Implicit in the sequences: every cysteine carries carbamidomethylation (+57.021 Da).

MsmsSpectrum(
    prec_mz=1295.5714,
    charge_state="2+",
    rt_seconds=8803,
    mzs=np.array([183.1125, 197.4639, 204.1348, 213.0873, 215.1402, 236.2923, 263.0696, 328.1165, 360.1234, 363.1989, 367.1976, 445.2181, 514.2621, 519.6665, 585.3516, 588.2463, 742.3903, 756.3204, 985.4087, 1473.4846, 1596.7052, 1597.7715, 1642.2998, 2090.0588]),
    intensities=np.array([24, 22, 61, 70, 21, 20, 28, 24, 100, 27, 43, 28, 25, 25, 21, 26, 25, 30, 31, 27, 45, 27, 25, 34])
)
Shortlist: {"DAGYDPDM(ox)IPGINSGDDVVEFYGK": 0.60, "none of these": 0.40}
Observed mass: 2589.128 Da
Fragment assignments:
204.1348	y2
367.1976	y3
514.2621	y4
742.3903	y6

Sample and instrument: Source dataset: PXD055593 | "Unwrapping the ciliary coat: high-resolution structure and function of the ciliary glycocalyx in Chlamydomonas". Origin (species): Chlamydomonas reinhardtii. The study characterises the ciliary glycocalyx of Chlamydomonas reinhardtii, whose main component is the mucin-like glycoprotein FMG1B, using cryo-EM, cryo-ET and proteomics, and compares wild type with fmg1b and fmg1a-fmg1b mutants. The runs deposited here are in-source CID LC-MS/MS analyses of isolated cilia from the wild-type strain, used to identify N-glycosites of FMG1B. Conditions of this sample: strain: M32; genotype: wild type; material: isolated cilia. The peptides result from digestion with trypsin. Acquisition: HCD on Q Exactive HF.